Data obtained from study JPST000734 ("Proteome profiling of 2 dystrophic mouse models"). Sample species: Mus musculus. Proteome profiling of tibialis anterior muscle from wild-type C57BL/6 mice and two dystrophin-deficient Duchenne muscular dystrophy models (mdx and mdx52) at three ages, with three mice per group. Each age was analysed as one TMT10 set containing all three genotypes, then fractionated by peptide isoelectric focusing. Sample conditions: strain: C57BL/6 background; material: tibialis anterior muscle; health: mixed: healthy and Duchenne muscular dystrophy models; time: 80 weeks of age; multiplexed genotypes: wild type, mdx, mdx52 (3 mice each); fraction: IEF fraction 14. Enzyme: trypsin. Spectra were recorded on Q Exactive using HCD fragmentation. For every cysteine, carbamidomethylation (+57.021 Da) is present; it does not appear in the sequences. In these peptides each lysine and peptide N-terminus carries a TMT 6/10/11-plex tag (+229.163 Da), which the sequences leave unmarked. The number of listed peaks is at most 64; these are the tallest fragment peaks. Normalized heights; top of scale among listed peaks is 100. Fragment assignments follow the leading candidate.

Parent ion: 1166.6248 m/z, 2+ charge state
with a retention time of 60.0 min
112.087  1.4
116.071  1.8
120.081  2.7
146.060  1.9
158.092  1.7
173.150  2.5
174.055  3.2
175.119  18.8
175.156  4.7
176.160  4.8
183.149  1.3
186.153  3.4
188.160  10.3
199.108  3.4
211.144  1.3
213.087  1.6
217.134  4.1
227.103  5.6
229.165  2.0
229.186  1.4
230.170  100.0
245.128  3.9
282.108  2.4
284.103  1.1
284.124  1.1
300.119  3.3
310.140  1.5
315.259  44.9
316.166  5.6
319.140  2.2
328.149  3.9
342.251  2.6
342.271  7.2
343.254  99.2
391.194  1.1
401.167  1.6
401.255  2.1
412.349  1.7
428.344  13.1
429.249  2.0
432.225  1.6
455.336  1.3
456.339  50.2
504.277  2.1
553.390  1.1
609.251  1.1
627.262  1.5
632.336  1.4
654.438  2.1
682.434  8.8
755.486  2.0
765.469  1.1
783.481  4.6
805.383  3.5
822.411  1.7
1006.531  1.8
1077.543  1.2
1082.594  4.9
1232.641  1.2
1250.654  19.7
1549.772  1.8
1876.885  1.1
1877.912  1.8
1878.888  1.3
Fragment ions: 175.119 -> y(1); 391.194 -> y(3); 504.277 -> y(4); 632.336 -> y(5); 822.411 -> y(6); 1006.531 -> y(8); 1250.654 -> y(10); 1549.772 -> y(13); 343.254 -> b(1); 456.339 -> b(2); 553.390 -> b(3); 682.434 -> b(4); 783.481 -> b(5); 1082.594 -> b(8); 158.092 -> y(1)-NH3; 805.383 -> y(6)-NH3; 1232.641 -> y(10)-H2O; 765.469 -> b(5)-H2O; 315.259 -> a(1); 428.344 -> a(2); 654.438 -> a(4); 755.486 -> a(5); 183.149 -> internal LP-CO; 199.108 -> internal TP; 211.144 -> internal LP; 213.087 -> internal DP; 217.134 -> internal PF-CO; 227.103 -> internal PE; 245.128 -> internal PF; 282.108 -> internal PSD-H2O; 300.119 -> internal PSD; 310.140 -> internal PET-H2O; 316.166 -> internal PFA; 319.140 -> internal W(kyn)Q; 328.149 -> internal PET; 401.167 -> internal TPSD; 429.249 -> internal PFAI; 432.225 -> internal IW(kyn)Q; 627.262 -> internal PETPSD; 112.087 -> immonium R-NH3; 120.081 -> immonium F; 230.170 -> whole tag
Assignment: LLPETPSDPFAIW(kyn)QITDR
How sure: 90%
Modifications: oxidation to kynurenine on W13
Molecular formula: C104[13C]4H167N24[15N]O32
Monoisotopic mass: 2331.2314 Da
Precursor mass error: +1.6 ppm
Intensity explained: 88%
Bond coverage: 12 of 17
From protein: Collagen alpha-1(XII) chain (Col12a1, Q60847)
Location: 2587-2604
Protein's organism: Mus musculus
Order not shown by the fragments: P6-D8, P9-F10, A11-I12, T16-D17